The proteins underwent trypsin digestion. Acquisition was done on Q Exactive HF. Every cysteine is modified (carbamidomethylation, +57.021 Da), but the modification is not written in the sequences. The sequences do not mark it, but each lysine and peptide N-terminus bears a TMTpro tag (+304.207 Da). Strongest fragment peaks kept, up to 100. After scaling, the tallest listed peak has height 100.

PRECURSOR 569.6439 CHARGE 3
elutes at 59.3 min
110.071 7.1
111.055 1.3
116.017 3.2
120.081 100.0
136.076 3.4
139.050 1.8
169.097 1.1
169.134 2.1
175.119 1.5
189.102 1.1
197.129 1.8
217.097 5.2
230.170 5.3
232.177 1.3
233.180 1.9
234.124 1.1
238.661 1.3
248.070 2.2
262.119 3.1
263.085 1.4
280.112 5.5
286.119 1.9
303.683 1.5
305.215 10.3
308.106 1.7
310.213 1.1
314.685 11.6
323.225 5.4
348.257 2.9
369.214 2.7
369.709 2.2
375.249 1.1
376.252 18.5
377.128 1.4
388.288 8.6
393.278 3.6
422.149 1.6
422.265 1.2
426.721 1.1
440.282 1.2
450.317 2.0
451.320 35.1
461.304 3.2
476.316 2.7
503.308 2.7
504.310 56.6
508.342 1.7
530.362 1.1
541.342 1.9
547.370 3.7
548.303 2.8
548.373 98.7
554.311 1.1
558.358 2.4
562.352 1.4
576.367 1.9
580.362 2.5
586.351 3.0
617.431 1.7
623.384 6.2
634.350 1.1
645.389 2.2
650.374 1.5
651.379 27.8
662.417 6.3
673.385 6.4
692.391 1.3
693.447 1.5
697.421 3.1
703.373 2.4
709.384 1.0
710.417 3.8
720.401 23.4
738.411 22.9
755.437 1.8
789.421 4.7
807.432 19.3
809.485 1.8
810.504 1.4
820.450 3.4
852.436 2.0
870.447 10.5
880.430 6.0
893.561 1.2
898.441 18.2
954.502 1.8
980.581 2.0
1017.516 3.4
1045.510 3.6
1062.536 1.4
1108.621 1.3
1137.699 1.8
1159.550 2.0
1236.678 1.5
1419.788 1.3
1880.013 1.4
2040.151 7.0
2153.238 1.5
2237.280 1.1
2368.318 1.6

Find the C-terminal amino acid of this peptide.
The residue is lysine (K).

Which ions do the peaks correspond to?
- imm. F, 120.08
- int FN-CO, 234.12
- int SC, 248.07
- int FN, 262.12
- int CF-CO, 280.11
- cleaved tag, 305.22
- int CF, 308.11
- a1, 348.26
- b1, 376.25
- int CFN, 422.15
- y1, 451.32
- a2, 476.32
- b2, 504.31
- y2-H2O, 530.36
- y2, 548.37
- a3, 623.38
- b3-NH3, 634.35
- y3-NH3, 645.39
- b3, 651.38
- y3, 662.42
- a4, 710.42
- b4-H2O, 720.40
- b4, 738.41
- y4, 809.49
- a5, 870.45
- b5-H2O, 880.43
- b5, 898.44
- a6, 1017.52
- b6, 1045.51
- b7, 1159.55

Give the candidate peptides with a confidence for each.
AQFSCFNPK
Confidence: near certain

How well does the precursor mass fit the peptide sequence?
Theoretical m/z = 569.6442, thus error = -0.5 ppm.